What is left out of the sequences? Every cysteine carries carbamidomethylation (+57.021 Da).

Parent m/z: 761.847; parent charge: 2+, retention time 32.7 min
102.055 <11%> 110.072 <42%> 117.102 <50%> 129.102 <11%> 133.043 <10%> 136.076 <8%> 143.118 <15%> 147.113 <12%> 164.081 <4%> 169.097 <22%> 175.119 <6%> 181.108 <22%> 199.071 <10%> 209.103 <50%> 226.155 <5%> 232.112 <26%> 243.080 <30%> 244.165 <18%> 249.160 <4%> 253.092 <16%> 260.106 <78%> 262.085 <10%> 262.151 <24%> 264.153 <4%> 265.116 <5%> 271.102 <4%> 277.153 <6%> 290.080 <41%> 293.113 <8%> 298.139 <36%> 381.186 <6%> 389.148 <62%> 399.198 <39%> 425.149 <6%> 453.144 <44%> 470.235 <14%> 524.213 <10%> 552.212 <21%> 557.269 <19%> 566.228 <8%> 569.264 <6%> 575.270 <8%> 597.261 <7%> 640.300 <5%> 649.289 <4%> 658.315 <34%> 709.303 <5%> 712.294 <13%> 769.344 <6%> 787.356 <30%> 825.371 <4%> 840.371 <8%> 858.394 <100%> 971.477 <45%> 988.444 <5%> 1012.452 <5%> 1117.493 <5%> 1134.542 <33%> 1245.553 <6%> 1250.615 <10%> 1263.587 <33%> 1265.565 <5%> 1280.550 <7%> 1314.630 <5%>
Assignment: VCEYIAETSAHDK (confidence 99%)
Elemental formula: C64H99N17O24S; Monoisotopic mass: 1521.6770 Da; Intensity explained: 72%; Precursor neutral mass: 1521.679 Da; Stretches of unproven order: V1-C2, H11-D12
Peak assignments:
858.394 y8
260.106 b2
389.148 b3
209.103 int AH
971.477 y9
453.144 int CEY
110.072 H immonium
290.080 int CE
399.198 y3
658.315 y6
1134.542 y10
1263.587 y11
787.356 y7
232.112 a2
181.108 int AH-CO
552.212 b4
557.269 y5
253.092 int HD
470.235 y4
147.113 y1
102.055 E immonium
129.102 y1-H2O
262.085 int CE-CO
524.213 a4
133.043 C(cam) immonium
566.228 int CEYI
293.113 int EY
136.076 Y immonium
769.344 y7-H2O
381.186 y3-H2O
277.153 int YI
640.300 y6-H2O
265.116 int EY-CO
249.160 int YI-CO

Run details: The peptides come from proteins digested with trypsin. Acquisition details: instrument Q Exactive HF, fragmentation HCD.